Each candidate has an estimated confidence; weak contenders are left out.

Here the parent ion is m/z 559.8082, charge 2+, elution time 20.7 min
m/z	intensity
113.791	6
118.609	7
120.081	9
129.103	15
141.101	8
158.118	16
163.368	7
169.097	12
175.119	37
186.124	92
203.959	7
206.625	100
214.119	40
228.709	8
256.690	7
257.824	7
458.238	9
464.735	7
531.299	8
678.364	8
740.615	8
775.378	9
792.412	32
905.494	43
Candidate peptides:
#1 NVINFNNKR - 99%
Modified residues: none | Molecular formula: C48H79N17O14 | Calculated mass: 1117.5992 Da | Intensity explained: 56% | Bond coverage: 5 of 8 | Neutral mass: 1117.602 Da
Interpreted peaks: 175.119 [y1], 531.299 [y4], 678.364 [y5], 792.412 [y6], 905.494 [y7], 214.119 [b2], 775.378 [y6-17], 186.124 [a2], 120.081 [imm. F]

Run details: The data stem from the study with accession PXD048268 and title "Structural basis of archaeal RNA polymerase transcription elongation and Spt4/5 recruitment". The biological source of the sample is Pyrococcus furiosus. Structure-function study of archaeal RNA polymerase and Spt4/5 in Pyrococcus furiosus. Affinity purification-mass spectrometry compared His-tagged RNA polymerase (rpoD-tagged strain) pulldowns with a His-tag-only control strain to identify interacting proteins, four replicates each. Sample conditions: strain: HisOnly; material: His-tag affinity eluate from cell lysate; genotype: plasmid expressing 6xHis-tag only; treatment: pulldown bait: His-tag only (control); time: 12 hours growth; medium: half-strength SME with yeast extract, peptone, pyruvate; setting: 95 °C, anaerobic. Proteins were digested with trypsin. Data acquired on Q Exactive HF.